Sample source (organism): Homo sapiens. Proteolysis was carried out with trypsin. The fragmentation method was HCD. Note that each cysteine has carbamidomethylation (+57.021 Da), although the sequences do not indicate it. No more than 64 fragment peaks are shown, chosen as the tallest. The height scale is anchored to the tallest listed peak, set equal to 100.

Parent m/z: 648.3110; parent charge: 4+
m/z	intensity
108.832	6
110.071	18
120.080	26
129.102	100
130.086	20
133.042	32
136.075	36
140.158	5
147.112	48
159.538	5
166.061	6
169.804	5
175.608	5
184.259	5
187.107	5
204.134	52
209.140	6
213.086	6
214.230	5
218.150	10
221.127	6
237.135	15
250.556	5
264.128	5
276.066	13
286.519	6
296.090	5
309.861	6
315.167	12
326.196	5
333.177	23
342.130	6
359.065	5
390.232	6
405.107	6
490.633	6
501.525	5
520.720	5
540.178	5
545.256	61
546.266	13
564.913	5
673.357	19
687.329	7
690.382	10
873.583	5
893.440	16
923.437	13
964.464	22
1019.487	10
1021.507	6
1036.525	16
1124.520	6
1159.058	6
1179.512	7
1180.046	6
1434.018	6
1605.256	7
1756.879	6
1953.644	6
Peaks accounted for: [(147.112, "y1"), (204.134, "y2"), (333.177, "y3"), (545.256, "y5"), (673.357, "y6"), (893.440, "y8"), (964.464, "y9"), (1124.520, "y10"), (129.102, "y1-H2O"), (130.086, "y1-NH3"), (187.107, "y2-NH3"), (315.167, "y3-H2O"), (264.128, "y5-H2O^2+"), (213.086, "internal-PD"), (342.130, "internal-PDE"), (120.080, "imm. F"), (133.042, "imm. C(cam)"), (136.075, "imm. Y")]
Peptide: DSTRIRITDNM[+15.9949]FCAGYKPDEGK
Conf.: 90%
Modifications: oxidation on M11
Formula: C108H172N32O38S2
Protein match: Prothrombin (F2, P00734)
Measured neutral mass: 2589.215 Da
Order not shown by the fragments: D1-F12, G15-Y16, P18-D19